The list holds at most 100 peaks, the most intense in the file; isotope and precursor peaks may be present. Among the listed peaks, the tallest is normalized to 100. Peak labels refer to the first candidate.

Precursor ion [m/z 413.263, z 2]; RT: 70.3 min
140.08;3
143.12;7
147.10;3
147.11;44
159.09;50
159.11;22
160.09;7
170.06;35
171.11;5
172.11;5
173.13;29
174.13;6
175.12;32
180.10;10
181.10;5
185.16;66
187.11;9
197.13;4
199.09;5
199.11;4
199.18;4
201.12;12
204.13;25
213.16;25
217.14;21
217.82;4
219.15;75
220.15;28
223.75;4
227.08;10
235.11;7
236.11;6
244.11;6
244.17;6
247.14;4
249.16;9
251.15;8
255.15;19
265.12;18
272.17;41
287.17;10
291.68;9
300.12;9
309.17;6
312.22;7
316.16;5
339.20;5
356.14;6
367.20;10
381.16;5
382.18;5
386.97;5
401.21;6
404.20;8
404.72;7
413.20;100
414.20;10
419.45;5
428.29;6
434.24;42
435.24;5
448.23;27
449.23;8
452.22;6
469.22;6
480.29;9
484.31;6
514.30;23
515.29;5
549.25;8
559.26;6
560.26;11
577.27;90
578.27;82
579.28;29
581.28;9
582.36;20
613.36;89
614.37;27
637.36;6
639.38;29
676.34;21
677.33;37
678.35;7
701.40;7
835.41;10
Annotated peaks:
175.12 → y1 +R
272.17 → y2 +P
401.21 → y3 +E
514.30 → y4 +L
613.36 → y5 +V
213.16 → b2 +VI
255.15 → y2-NH3
185.16 → a2
614.37 → y5 M+1
Candidates, best first:
#1 VIVLEPR 90%
#2 VLVLEPR 10%
The I/L forms fit the peaks equally well.
Modifications: none
Chemical formula: C38H68N10O10
Calculated monoisotopic mass: 824.5120 Da
Intensity explained: 21%
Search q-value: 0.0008

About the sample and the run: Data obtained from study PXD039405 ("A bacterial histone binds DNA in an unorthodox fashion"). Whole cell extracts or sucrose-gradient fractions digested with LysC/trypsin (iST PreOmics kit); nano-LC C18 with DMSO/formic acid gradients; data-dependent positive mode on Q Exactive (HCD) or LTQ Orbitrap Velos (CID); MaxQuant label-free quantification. Sample details: organism: Bdellovibrio bacteriovorus; material: cells; extract: whole cell extract; method: Q Exactive, HCD, 120 min gradient. Peptides were produced with trypsin as the protease. Fragmented using HCD.